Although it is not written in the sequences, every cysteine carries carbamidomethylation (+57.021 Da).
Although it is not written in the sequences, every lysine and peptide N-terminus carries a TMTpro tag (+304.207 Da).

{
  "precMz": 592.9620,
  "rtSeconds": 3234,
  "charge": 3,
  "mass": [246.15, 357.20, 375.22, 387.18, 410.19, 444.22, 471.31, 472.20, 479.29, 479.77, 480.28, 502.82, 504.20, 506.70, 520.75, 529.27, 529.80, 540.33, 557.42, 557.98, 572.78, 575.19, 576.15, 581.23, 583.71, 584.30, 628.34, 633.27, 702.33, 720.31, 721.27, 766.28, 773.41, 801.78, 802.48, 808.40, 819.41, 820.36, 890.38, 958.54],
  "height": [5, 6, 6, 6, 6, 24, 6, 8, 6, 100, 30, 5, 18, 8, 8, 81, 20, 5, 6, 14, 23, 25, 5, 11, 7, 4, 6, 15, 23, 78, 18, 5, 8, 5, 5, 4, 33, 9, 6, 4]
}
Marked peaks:
* 246.15 = y(2)
* 375.22 = y(3)
* 504.20 = y(4)
* 633.27 = y(5)
* 720.31 = y(6)
* 819.41 = y(7)
* 410.19 = y(7)^2+
* 890.38 = y(8)
* 502.82 = y(9)^2+
* 702.33 = b(3)
* 773.41 = b(4)
* 444.22 = b(5)^2+
* 958.54 = b(6)
* 479.77 = b(6)^2+
* 529.27 = b(7)^2+
* 572.78 = b(8)^2+
* 766.28 = b(11)^2+
* 801.78 = b(12)^2+
* 357.20 = y(3)-18
* 628.34 = b(9)-18^2+
* 520.75 = b(7)-18^2+ or b(7)-17^2+
* 721.27 = y(6) M+1
* 820.36 = y(7) M+1
Candidate: YAYANAVSEEEAR (99%)
Molecular formula: C71[13C]7H118N18[15N]2O27; Theoretical neutral mass: 1775.8651 Da; Precursor error: -0.5 ppm; Cleavages seen: 10 of 12; Protein match: AB hydrolase-1 domain-containing protein (KY5_7690c, A0A291QMC4); Residues: 161-173; Species: Streptomyces formicae

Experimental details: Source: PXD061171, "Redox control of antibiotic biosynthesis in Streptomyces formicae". The sample was sourced from Streptomyces formicae. Experimental condition: material: whole-cell biomass; medium: SFM agar; time: 5 days growth. Protease used: trypsin. Which instrument and fragmentation? Orbitrap Eclipse and CID. MS2 resolution: low (0.5 m/z tolerance).